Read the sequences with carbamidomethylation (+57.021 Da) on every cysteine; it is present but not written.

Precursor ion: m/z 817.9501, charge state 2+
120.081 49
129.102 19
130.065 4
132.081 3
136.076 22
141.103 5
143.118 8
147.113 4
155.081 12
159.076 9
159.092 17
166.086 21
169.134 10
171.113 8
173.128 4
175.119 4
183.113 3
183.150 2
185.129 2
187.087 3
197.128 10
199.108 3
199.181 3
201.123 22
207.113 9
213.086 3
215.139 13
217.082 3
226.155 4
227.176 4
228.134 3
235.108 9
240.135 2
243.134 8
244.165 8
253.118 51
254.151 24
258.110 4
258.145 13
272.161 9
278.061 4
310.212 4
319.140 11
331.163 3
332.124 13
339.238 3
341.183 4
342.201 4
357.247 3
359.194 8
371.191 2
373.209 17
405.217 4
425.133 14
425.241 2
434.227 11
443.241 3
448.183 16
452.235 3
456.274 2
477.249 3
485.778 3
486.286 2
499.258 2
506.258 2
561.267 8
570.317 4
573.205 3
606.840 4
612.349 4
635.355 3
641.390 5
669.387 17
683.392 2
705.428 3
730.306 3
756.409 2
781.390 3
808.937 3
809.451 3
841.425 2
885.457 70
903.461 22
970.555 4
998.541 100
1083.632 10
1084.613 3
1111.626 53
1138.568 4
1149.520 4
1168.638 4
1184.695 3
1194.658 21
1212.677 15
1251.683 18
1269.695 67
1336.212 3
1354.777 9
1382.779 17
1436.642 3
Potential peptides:
  RLWNVSEILTGLSF | 0.99
Modified residues: none
Calculated mass: 1633.8828 Da
Mass error: +1.7 ppm
Intensity explained: 70%
Bonds covered: 11 of 13
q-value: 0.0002
Protein: Retinol dehydrogenase 14 (NEMVEDRAFT_v1g172167, A7SMN3)
Location: 319-332
Taxon: Nematostella vectensis
Precursor neutral mass: 1633.886 Da
Order taken from the database: R1-W3
Fragment assignments:
998.541 b8
885.457 b7
1269.695 b11
1111.626 b9
253.118 y2
120.081 immonium F
254.151 LTG-H2O internal
201.123 LS internal
166.086 y1
1194.658 b10-H2O
1251.683 b11-H2O
669.387 b5
1382.779 b12
159.092 immonium W
1212.677 b10
215.139 LT internal
258.145 GLS internal
434.227 b7-H2O++
1083.632 a9
197.128 LT-H2O internal
159.076 TG internal
235.108 y2-H2O
272.161 LTG internal
1354.777 a12
243.134 EI internal
359.194 TGLS internal
143.118 GL-CO internal
171.113 GL internal
641.390 a5
227.176 IL internal
606.840 b10++
173.128 LS-CO internal
405.217 y4-H2O
570.317 b4
635.355 b11++
808.937 p-H2O++
217.082 SE internal
199.181 IL-CO internal
183.113 LS-H2O internal
506.258 y5-H2O
456.274 b3
756.409 b6
240.135 GLS-H2O internal

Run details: The material is from Nematostella vectensis. The enzyme used for digestion was trypsin. Instrument for these spectra: Q Exactive. Fragments with a clear isotope pattern were recalculated as singly charged ions.